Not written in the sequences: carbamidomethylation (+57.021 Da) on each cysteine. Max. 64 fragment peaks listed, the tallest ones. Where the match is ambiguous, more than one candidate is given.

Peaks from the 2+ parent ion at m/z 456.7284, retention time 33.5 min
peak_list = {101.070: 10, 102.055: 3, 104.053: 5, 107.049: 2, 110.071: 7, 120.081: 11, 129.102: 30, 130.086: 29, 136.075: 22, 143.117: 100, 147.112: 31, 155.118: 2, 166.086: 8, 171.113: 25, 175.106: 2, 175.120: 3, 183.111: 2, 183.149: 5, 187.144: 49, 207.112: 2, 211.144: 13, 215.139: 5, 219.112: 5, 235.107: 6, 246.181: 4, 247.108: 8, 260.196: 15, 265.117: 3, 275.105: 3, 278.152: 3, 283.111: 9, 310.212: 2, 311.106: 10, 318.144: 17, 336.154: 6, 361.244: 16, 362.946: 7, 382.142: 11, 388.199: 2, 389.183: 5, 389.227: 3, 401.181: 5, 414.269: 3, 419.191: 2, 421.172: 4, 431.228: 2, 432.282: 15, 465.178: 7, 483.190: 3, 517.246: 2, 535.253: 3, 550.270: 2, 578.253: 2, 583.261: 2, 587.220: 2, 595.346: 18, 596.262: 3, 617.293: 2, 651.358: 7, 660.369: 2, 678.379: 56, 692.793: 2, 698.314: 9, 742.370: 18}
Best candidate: TLYEQMK
Estimated confidence: 0.95
Mods: none; Elemental formula: C40H65N9O13S; Theoretical neutral mass: 911.4423 Da; Matched intensity: 32%; Bonds covered: 4 of 6; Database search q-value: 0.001; Source protein: UDP-N-acetylmuramate--L-alanine ligase (murC, A0AA87TF50); Position in protein: 452-458; Measured neutral mass: 911.442 Da; Order not shown by the fragments: T1-L2, E4-Q5
Fragment assignments: 101.070 imm. Q, 102.055 imm. E, 104.053 imm. M, 129.102 y1-H2O+, 130.086 y1-NH3+, 136.075 imm. Y, 147.112 y1+, 187.144 a2+, 215.139 b2+, 278.152 y2+, 388.199 y3-H2O+, 389.183 y3-NH3+, 421.172 int YEQ, 517.246 y4-H2O+, 535.253 y4+, 617.293 b5-H2O+, 698.314 y5+

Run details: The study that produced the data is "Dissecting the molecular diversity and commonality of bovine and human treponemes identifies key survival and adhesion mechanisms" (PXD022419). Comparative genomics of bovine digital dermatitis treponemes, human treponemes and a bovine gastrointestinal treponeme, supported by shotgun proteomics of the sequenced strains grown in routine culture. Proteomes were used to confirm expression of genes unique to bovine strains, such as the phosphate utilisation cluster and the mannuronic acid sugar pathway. Sample conditions: material: cell pellet. The enzyme used for digestion was trypsin. The data come from Q Exactive.